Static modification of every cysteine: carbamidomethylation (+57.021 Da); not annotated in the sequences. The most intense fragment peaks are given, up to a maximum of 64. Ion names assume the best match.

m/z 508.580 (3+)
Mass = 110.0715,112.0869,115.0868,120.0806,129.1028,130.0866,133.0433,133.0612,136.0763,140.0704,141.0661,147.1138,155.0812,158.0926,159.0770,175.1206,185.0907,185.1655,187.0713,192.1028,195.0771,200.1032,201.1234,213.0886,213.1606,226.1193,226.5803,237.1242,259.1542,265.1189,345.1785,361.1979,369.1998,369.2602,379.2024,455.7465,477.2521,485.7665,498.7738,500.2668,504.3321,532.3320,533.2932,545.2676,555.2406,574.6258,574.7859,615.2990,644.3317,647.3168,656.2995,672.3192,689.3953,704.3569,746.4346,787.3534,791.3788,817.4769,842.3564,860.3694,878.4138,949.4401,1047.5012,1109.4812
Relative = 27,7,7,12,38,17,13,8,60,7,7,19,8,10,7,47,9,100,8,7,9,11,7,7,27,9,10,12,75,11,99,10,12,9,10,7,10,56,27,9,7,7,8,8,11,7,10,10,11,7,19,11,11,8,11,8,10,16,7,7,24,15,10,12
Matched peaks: 175.1206 (y1 +R), 647.3168 (y5), 704.3569 (y6 +G), 791.3788 (y7 +S), 878.4138 (y8 +S), 949.4401 (y9 +A), 1109.4812 (y10 +C), 555.2406 (y10++), 656.2995 (y12++ +TT), 213.1606 (b2 +LV), 158.0926 (y1-NH3), 185.1655 (a2), 110.0715 (imm H), 112.0869 (imm R-NH3), 120.0806 (imm F), 133.0433 (imm C(cam))
Call: LVTTCASSGTHFSR, confident
Formula: C63H102N20O22S
Cleavages seen: 8 of 13
From protein: Folylpolyglutamate synthase (FPGS2, F4J2K2)
Protein positions: 481-494
Organism: Arabidopsis thaliana
Measured neutral mass: 1522.718 Da
Stretches of unproven order: L1-V2, T10-S13

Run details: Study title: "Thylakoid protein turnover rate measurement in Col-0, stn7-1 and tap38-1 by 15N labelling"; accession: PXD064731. Sample organism: Arabidopsis thaliana. Sample details: strain: Col-0; genotype: wild type; treatment: 15N metabolic labelling. Peptides were generated by digestion with trypsin. How were the spectra acquired? On Orbitrap Exploris 240, using HCD.